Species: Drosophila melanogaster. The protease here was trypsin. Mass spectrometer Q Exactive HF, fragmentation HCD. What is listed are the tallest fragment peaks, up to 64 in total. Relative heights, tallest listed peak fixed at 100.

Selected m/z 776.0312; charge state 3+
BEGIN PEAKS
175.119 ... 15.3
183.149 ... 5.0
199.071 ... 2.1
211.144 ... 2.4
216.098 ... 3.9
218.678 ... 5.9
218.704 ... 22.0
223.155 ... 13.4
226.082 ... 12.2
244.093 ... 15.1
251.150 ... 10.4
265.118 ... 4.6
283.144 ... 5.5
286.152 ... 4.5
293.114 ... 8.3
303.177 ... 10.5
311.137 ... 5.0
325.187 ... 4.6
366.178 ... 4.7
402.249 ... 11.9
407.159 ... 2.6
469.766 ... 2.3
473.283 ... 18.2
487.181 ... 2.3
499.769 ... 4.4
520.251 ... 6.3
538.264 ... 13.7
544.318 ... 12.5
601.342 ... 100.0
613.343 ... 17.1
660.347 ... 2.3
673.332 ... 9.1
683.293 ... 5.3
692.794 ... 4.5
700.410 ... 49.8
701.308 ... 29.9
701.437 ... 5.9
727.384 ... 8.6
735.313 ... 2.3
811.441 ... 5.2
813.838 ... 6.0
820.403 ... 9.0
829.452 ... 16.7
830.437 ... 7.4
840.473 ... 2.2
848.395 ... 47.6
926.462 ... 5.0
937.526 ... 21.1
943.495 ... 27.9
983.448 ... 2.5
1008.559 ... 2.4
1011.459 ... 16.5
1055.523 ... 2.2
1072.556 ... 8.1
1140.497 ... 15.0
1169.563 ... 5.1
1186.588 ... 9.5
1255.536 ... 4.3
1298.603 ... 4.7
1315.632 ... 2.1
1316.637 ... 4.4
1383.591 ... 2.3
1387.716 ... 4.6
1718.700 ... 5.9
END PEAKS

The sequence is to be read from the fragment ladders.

Precursor record: m/z 776.0312 | charge 3+ | neutral mass 2325.072 Da.

The y series is read from the C-terminus and starts from water plus a proton (19.018):
y1 175.119: +156.101 = R
y2 303.177: +128.058 = Q
y3 402.249: +99.072 = V
y4 473.283: +71.034 = A
y5 544.318: +71.035 = A
y6 601.342: +57.024 = G
y7 700.410: +99.068 = V
y8 829.452: +129.042 = E
y9 943.495: +114.043 = N
y10 1072.556: +129.061 = E
y11 1186.588: +114.032 = N
y12 1315.632: +129.044 = E
From the last y ion to the whole peptide (MH+): 1010.45 = a gap that this step does not resolve

In the b series, reading runs from the N-terminus and begins at a proton (1.007):
b2 251.150: +250.143 = possibly H + L/I
b3 366.178: +115.028 = D
b5 538.264: +172.086 = possibly A + T
b7 848.395: +310.131 = possibly F + Y
b8 1011.459: +163.064 = Y
b9 1140.497: +129.038 = E
b11 1383.591: +243.094 = possibly D + Q, or E + N, or G + W

That gives <250.143>D<172.086><310.131>YENENEVGAAVQR; these steps do not settle the rest.

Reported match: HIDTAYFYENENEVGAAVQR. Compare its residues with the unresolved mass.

HI weighs 250.143, for the gap of 250.143.
TA weighs 172.085, for the gap of 172.086.
YF weighs 310.132, for the gap of 310.131.
The whole peptide comes to 2325.066 Da, against 2325.072 measured.

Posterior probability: 99%
Peaks accounted for:
175.119  y1
216.098  EN-28 internal
223.155  a2
226.082  EN-18 internal
244.093  EN internal
251.150  b2
265.118  YE-28 internal
283.144  YF-28 internal
286.152  y2-17
293.114  YE internal
303.177  y2
311.137  YF internal
366.178  b3
402.249  y3
407.159  YEN internal
473.283  y4
487.181  ENEN internal
520.251  b5-18
538.264  b5
544.318  y5
601.342  y6
683.293  b11-18^2+
700.410  y7
811.441  y8-18
813.838  b13^2+
820.403  a7
829.452  y8
848.395  b7
926.462  y9-17
943.495  y9
1011.459  b8
1055.523  y10-17
1072.556  y10
1140.497  b9
1169.563  y11-17
1186.588  y11
1298.603  y12-17
1315.632  y12
1383.591  b11